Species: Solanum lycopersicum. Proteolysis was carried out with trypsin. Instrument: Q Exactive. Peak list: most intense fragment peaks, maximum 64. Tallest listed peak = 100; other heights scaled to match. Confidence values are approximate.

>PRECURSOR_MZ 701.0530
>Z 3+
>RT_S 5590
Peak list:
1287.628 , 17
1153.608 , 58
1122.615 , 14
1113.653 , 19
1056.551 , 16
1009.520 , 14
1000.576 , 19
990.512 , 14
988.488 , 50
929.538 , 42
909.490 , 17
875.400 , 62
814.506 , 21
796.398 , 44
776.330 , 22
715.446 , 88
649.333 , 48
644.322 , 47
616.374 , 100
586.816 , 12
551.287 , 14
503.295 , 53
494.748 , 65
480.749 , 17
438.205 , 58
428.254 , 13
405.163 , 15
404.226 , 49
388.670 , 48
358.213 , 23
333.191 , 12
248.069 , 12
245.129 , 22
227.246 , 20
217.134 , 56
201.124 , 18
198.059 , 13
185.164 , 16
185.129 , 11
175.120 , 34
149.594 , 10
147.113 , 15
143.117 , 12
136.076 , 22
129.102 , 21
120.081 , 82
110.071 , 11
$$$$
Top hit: VHTDHGEVILADVVLVATGR
Assignment confidence: firm
Mods: none; Precursor error: +2.1 ppm; Bond coverage: 12 of 19; Organism: Solanum lycopersicum; Order not shown by the fragments: V1-E7, T18-G19
Peak annotations:
  616.374 y6
  715.446 y7
  494.748 b9++
  875.400 b8
  438.205 b8++
  503.295 y5
  988.488 b9
  404.226 y4
  388.670 b7++
  644.322 b12++
  929.538 y9
  175.120 y1
  776.330 b7
  814.506 y8
  1113.653 y11
  1000.576 y10
  1287.628 b12
  551.287 b10++
  586.816 b11++
  333.191 y3
  110.071 imm(H)
  185.129 internal LA